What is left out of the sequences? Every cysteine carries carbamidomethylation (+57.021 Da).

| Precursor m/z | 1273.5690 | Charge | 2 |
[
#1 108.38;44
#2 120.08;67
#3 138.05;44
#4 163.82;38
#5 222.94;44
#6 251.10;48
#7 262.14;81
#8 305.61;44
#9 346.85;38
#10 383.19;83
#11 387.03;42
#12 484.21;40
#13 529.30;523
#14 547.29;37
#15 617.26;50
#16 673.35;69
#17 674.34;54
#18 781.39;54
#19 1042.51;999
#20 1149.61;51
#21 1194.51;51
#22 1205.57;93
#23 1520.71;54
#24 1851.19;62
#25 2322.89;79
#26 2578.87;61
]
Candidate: YSFDGLDLDWEYPGSQGSPAVDK
Estimated probability: 0.90
Modifications: none
Calculated monoisotopic mass: 2545.1285 Da
Share of listed intensity explained: 73%
Cleavages seen: 7 of 22
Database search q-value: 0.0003
Organism: Homo sapiens
Precursor neutral mass: 2545.123 Da
Residues the ladder does not order: Y1-S2, F3-D9, W10-E11, P13-Q16, G17-S18, P19-V21, D22-K23
Explained peaks: 1042.51 [y11+], 529.30 [y5+], 1205.57 [y12+], 383.19 [int PAVD], 262.14 [y2+], 673.35 [y7+], 120.08 [imm(F)], 1520.71 [y14+], 1194.51 [b10-H2O+], 251.10 [b2+]

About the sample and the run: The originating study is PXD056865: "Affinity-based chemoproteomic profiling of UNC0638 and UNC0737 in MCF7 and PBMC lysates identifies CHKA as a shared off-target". Species of origin: Homo sapiens. The sample: strain: peripheral blood mononuclear cells; material: whole cell lysate; extract: affinity pull-down on immobilised UNC0965 (biotinylated UNC0638). enzyme=trypsin. Analysis was carried out on Q Exactive. Fragment peaks have been charge-reduced to 1+ wherever their charge could be determined.